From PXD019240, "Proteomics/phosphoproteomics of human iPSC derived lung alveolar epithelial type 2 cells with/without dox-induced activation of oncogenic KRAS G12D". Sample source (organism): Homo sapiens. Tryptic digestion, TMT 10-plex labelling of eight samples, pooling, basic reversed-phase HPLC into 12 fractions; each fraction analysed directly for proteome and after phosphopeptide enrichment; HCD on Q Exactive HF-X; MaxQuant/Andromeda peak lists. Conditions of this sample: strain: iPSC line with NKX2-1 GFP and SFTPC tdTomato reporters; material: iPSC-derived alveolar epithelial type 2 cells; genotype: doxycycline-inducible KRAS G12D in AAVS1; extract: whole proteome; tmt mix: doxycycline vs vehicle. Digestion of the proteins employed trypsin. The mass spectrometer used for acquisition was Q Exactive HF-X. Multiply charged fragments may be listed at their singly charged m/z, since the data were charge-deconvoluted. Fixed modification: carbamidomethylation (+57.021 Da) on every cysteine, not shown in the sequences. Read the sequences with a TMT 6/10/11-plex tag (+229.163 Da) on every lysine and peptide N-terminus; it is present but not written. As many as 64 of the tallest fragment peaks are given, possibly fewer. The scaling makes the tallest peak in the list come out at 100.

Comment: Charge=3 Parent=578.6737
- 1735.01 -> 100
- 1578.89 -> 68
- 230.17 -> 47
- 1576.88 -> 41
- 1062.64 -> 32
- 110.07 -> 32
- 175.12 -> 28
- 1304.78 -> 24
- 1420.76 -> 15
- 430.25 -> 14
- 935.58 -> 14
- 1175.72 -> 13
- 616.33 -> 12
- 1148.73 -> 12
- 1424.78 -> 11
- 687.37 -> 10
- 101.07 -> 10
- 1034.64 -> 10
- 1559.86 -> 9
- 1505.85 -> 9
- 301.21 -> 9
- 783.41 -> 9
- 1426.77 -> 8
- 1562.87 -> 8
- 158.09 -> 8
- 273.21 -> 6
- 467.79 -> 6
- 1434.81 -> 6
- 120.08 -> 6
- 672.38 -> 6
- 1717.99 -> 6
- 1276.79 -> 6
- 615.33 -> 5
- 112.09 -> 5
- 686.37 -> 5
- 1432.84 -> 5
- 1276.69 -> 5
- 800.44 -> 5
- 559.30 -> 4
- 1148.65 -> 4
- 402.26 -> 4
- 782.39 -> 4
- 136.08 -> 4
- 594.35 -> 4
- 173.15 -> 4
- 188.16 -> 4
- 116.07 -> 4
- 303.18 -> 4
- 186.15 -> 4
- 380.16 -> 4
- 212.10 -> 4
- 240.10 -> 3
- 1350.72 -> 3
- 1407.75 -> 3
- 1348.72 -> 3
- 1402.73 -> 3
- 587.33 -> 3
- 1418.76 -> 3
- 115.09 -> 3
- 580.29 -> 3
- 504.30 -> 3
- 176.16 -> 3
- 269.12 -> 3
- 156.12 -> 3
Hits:
1. AEFKQLQQQR | 0.99
PTMs: only the fixed ones | Precursor mass error: +0.2 ppm | Share of listed intensity explained: 35% | Backbone bonds with an ion: 7 of 9 | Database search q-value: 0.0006 | From protein: Early endosome antigen 1 (EEA1, Q15075) | Residues: 393-402 | Precursor neutral mass: 1732.999 Da
Marked peaks:
- 1735.01 -> 100 <none>
- 1578.89 -> 68 <none>
- 230.17 -> 47 <tag ion>
- 1576.88 -> 41 <none>
- 1062.64 -> 32 <b5>
- 110.07 -> 32 <none>
- 175.12 -> 28 <y1>
- 1304.78 -> 24 <y8>
- 1420.76 -> 15 <none>
- 430.25 -> 14 <b2>
- 935.58 -> 14 <none>
- 1175.72 -> 13 <b6>
- 616.33 -> 12 <none>
- 1148.73 -> 12 <none>
- 1424.78 -> 11 <none>
- 687.37 -> 10 <none>
- 101.07 -> 10 <imm(Q)>
- 1034.64 -> 10 <a5>
- 1559.86 -> 9 <none>
- 1505.85 -> 9 <none>
- 301.21 -> 9 <b1>
- 783.41 -> 9 <y6-17>
- 1426.77 -> 8 <none>
- 1562.87 -> 8 <none>
- 158.09 -> 8 <y1-17>
- 273.21 -> 6 <a1>
- 467.79 -> 6 <b4^2>
- 1434.81 -> 6 <none>
- 120.08 -> 6 <imm(F)>
- 672.38 -> 6 <y5>
- 1717.99 -> 6 <none>
- 1276.79 -> 6 <none>
- 615.33 -> 5 <none>
- 112.09 -> 5 <imm(R-17)>
- 686.37 -> 5 <none>
- 1432.84 -> 5 <none>
- 1276.69 -> 5 <none>
- 800.44 -> 5 <y6>
- 559.30 -> 4 <y4>
- 1148.65 -> 4 <none>
- 402.26 -> 4 <a2>
- 782.39 -> 4 <none>
- 136.08 -> 4 <none>
- 594.35 -> 4 <none>
- 173.15 -> 4 <none>
- 188.16 -> 4 <none>
- 116.07 -> 4 <none>
- 303.18 -> 4 <y2>
- 186.15 -> 4 <none>
- 380.16 -> 4 <none>
- 212.10 -> 4 <none>
- 240.10 -> 3 <none>
- 1350.72 -> 3 <none>
- 1407.75 -> 3 <none>
- 1348.72 -> 3 <none>
- 1402.73 -> 3 <none>
- 587.33 -> 3 <none>
- 1418.76 -> 3 <none>
- 115.09 -> 3 <none>
- 580.29 -> 3 <none>
- 504.30 -> 3 <none>
- 176.16 -> 3 <none>
- 269.12 -> 3 <none>
- 156.12 -> 3 <none>